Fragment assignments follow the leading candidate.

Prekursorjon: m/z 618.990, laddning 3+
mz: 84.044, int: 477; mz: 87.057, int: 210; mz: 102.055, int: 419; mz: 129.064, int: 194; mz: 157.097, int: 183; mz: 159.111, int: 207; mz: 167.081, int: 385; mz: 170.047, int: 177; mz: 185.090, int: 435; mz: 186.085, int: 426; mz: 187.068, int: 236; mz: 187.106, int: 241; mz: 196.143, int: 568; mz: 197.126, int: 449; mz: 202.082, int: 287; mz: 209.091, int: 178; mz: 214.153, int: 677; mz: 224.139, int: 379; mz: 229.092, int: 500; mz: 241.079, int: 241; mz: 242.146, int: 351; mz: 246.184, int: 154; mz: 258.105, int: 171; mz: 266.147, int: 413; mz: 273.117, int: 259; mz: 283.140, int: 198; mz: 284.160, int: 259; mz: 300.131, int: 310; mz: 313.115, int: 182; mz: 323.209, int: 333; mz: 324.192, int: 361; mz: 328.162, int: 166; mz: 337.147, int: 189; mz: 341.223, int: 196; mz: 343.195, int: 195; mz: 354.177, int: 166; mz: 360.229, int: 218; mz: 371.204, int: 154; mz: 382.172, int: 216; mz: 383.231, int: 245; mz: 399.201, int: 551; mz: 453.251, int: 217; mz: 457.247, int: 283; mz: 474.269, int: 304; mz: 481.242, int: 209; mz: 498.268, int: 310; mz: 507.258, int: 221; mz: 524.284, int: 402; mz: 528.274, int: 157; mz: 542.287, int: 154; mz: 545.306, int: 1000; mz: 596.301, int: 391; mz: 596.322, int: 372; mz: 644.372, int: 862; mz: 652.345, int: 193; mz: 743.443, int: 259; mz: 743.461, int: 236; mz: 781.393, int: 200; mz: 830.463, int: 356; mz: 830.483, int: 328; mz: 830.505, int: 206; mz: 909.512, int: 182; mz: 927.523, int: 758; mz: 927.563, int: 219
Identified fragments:
  246.18 y(2) +VK
  360.23 y(3) +N
  474.27 y(4) +N
  545.31 y(5) +A
  644.37 y(6) +V
  743.44 y(7) +V
  830.46 y(8) +S
  927.52 y(9) +P
  242.15 b(2) +QI
  341.22 b(3) +V
  542.29 b(5) +SN
  343.20 y(3)-NH3
  457.25 y(4)-NH3
  528.27 y(5)-NH3
  909.51 y(9)-H2O
  224.14 b(2)-H2O
  323.21 b(3)-H2O
  324.19 b(3)-NH3
  524.28 b(5)-H2O
  596.30 b(6)-NH3
  652.35 b(7)-H2O
  781.39 b(8)-H2O
  214.15 a(2)
  202.08 SN internal
  229.09 NN internal
  284.16 PSV internal
  300.13 ANN internal
  328.16 NNV internal
  383.23 PSVV internal
  399.20 VANN internal
  84.04 imm E-H2O
  87.06 imm N
  102.06 imm E
Sequence: QIVSNAGEEPSVVANNVK
Estimated probability: 0.99
Modified residues: none
Explained intensity: 59%
Cleavages seen: 11 of 17
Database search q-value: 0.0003

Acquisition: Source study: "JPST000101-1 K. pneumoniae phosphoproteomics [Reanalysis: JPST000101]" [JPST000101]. Organism of origin: Klebsiella pneumoniae. The sample: extract: phosphopeptide enrichment. Enzyme used for proteolysis: trypsin. Data were collected on TripleTOF 5600.